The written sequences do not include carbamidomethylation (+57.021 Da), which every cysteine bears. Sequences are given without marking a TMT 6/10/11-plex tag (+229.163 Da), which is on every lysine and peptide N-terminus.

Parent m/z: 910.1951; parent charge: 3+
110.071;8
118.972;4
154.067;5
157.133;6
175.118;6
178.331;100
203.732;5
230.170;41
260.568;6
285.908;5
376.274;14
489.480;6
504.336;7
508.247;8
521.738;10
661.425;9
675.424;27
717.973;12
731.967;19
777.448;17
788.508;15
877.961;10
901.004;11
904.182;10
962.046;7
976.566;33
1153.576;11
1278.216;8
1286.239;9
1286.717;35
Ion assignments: whole tag = 230.170 | b11²⁺ = 976.566 | b5²⁺ = 675.424 | b6²⁺ = 731.967 | y4 = 777.448 | b7²⁺ = 788.508 | y1 = 376.274 | y8 = 1153.576 | precursor-H2O³⁺ = 904.182 | y2 = 504.336
Putative peptide: FKKEEILSSSDICQK (90%)
Error: -0.6 ppm | Intensity explained: 42% | Backbone bonds with an ion: 6 of 14 | Protein match: Mismatch repair endonuclease PMS2 (PMS2, P54278) | Species: Homo sapiens | Stretches of unproven order: F1-E5, S8-D11, I12-C13

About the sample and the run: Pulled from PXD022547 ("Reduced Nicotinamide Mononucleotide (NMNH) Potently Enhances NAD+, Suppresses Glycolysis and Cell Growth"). This one is from Homo sapiens. Experimental condition: material: cultured cells. The protease used was trypsin. Mass spectrometer Orbitrap Fusion Lumos, fragmentation HCD.